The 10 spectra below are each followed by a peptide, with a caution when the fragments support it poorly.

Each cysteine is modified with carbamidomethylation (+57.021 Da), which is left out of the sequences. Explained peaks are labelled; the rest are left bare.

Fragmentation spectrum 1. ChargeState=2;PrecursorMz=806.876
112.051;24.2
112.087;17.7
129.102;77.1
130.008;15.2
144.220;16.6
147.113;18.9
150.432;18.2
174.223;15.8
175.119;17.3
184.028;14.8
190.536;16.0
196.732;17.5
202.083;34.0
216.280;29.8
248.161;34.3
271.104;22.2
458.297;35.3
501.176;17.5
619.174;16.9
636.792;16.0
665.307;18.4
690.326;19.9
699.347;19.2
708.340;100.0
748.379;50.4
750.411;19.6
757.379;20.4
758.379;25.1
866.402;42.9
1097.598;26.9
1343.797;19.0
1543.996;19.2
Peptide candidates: no reliable match
Observed mass: 1611.737 Da

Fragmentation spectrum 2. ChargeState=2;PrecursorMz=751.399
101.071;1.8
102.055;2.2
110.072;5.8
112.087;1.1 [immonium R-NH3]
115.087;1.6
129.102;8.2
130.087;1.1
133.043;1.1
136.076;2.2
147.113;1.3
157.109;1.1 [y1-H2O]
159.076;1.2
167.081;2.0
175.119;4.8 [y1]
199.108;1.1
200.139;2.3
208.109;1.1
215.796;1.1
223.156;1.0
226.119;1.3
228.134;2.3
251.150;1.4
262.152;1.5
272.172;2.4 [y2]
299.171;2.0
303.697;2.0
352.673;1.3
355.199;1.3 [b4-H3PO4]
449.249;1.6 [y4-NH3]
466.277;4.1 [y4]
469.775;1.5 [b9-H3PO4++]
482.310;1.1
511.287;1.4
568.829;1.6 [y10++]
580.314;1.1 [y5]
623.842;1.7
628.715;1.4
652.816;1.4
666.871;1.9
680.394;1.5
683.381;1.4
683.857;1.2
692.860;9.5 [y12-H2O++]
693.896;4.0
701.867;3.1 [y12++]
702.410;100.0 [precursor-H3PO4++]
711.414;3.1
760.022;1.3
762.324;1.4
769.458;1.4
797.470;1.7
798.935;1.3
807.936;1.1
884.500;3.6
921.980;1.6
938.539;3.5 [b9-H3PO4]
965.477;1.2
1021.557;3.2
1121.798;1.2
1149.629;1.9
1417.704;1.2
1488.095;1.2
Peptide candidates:
1. VVS(+79.97)STRLVNPPPR - 80%
2. VVSS(+79.97)TRLVNPPPR - 10%
Observed mass: 1500.783 Da

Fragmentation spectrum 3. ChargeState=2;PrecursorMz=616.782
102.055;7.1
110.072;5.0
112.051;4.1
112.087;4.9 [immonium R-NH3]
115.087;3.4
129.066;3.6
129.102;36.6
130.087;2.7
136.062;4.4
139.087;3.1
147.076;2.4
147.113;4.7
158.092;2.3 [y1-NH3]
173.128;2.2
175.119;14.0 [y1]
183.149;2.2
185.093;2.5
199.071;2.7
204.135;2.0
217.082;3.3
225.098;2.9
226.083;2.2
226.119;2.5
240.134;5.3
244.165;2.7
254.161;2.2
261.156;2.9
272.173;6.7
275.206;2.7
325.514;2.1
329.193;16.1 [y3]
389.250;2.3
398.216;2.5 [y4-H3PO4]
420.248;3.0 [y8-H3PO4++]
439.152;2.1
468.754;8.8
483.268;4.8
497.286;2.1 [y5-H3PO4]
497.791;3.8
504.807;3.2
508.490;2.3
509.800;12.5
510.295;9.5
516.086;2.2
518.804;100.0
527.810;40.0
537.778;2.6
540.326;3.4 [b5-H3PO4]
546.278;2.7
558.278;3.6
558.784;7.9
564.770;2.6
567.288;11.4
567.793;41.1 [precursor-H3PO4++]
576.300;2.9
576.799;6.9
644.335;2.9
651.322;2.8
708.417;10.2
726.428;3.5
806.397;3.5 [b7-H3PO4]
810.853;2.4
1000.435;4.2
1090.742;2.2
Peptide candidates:
1. KS(+79.97)RVSVS(+79.97)PGR - 70%
2. KSRVS(+79.97)VS(+79.97)PGR - 30%
Observed mass: 1231.549 Da

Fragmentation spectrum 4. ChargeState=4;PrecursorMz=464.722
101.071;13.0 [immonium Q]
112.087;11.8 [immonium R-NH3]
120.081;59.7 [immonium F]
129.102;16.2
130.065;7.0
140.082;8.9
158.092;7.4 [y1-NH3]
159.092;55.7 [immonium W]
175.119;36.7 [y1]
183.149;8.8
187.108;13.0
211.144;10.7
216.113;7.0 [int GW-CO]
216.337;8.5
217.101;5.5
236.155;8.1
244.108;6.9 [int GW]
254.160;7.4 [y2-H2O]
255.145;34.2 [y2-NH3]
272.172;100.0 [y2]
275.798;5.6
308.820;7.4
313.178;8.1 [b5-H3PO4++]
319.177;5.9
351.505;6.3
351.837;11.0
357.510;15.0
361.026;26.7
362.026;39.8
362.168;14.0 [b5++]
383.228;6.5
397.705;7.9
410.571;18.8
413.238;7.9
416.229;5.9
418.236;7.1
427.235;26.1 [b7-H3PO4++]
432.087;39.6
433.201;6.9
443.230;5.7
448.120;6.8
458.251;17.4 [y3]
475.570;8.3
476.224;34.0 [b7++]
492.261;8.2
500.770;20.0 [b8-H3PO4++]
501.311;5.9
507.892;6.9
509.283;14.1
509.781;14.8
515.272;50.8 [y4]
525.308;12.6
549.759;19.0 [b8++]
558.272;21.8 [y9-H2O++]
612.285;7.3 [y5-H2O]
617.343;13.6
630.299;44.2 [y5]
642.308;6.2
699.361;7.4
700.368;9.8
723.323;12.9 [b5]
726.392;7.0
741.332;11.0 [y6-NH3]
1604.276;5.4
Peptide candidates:
1. RRS(+79.97)KDVEFQDGWPR - 99%
Modified residues: phosphorylation on S3 | Observed mass: 1854.859 Da

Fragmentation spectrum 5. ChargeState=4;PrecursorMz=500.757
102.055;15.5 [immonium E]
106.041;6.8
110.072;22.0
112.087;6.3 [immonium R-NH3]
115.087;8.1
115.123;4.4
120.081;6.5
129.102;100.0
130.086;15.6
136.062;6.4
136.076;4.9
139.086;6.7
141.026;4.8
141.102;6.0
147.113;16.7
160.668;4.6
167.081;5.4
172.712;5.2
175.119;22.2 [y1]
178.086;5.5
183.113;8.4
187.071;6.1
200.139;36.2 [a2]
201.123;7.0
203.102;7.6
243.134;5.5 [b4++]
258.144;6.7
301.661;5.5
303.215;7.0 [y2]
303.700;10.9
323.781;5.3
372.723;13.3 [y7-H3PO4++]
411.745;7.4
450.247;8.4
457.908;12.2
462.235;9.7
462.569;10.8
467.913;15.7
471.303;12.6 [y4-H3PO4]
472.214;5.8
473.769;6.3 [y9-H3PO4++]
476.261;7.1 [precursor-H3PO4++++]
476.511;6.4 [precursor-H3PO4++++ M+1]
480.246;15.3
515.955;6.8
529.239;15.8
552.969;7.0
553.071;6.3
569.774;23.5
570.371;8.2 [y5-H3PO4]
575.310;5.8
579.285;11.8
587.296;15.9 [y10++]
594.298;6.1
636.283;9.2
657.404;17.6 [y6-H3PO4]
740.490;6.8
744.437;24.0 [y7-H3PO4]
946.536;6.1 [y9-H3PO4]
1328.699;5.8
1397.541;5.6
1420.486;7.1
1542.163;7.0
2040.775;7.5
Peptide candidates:
1. NLEKKDVETTSSVS(+79.97)VKR - 95%
Modified residues: phosphorylation on S14 | Observed mass: 1998.999 Da

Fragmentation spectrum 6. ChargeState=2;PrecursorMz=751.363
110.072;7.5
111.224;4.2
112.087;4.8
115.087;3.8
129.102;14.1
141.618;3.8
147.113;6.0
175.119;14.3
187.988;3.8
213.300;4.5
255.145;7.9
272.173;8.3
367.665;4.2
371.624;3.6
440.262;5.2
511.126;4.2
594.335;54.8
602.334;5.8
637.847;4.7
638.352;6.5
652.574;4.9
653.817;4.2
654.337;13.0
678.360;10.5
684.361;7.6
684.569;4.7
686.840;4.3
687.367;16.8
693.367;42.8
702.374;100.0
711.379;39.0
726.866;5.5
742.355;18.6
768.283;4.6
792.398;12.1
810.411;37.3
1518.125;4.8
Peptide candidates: none found
Observed mass: 1500.711 Da

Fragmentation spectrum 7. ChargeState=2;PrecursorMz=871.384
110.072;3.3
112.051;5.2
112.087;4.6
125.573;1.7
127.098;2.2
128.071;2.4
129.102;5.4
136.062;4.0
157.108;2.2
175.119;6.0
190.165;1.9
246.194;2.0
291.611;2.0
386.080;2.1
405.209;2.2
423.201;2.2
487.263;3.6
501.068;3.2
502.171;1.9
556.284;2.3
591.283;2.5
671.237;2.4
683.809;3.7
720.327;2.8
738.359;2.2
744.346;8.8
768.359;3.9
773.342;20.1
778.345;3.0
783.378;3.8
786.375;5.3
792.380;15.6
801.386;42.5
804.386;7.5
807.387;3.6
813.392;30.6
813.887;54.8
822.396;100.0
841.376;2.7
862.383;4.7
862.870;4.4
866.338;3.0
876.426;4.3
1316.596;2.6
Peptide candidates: unassigned
Observed mass: 1740.753 Da

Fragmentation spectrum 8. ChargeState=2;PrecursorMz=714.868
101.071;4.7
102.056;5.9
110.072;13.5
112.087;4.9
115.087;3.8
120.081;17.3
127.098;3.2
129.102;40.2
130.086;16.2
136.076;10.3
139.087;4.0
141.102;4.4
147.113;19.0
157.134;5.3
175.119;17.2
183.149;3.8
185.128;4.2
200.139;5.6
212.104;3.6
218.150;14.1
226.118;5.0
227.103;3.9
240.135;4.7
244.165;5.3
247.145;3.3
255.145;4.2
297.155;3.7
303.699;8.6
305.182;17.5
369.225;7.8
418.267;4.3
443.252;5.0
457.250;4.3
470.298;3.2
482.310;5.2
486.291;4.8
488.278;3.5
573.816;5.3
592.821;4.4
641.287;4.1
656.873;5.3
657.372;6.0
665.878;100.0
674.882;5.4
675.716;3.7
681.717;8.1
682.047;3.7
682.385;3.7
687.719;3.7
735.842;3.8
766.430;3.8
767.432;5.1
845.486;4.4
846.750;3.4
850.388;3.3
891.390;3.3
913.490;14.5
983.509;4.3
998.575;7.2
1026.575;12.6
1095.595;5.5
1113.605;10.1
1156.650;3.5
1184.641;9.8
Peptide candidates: unassigned
Observed mass: 1427.721 Da

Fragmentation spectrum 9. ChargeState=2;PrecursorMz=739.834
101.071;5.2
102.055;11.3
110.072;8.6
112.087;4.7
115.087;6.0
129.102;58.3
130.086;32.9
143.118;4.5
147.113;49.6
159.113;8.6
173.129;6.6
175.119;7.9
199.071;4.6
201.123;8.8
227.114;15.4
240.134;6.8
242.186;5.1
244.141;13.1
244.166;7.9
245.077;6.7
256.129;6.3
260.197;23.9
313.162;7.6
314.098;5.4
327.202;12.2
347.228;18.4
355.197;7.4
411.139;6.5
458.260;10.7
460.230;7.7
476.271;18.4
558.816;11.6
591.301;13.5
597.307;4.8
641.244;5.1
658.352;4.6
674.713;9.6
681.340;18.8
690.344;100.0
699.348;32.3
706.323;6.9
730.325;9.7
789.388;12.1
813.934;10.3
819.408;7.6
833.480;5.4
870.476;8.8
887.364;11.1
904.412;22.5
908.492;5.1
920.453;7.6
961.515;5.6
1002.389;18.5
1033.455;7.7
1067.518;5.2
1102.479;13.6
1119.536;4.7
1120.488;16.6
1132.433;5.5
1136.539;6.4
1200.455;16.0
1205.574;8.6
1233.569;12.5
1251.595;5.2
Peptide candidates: unknown
Observed mass: 1477.653 Da

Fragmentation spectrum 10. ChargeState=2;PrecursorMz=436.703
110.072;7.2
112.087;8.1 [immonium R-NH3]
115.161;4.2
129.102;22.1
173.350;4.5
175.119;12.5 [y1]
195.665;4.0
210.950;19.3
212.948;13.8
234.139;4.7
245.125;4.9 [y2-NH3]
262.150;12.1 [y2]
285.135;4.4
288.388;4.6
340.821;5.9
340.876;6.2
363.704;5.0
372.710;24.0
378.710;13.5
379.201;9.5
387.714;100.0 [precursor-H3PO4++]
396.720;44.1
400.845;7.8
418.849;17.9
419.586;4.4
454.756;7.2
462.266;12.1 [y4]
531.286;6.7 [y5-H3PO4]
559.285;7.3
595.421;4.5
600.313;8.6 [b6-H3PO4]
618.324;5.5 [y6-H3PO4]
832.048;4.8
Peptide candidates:
1. RSS(+79.97)TVSR - 80%
2. RS(+79.97)STVSR - 15%
Observed mass: 871.391 Da

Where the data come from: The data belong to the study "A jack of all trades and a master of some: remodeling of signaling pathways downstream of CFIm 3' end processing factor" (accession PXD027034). Source species: Homo sapiens. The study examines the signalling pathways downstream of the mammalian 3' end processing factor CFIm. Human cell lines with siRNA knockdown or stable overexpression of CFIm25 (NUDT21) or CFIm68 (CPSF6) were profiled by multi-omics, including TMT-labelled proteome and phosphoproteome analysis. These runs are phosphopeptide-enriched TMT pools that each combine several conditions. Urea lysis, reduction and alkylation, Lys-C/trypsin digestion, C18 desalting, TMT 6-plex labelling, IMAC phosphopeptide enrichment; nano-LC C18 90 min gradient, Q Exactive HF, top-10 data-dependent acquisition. Run on Q Exactive HF.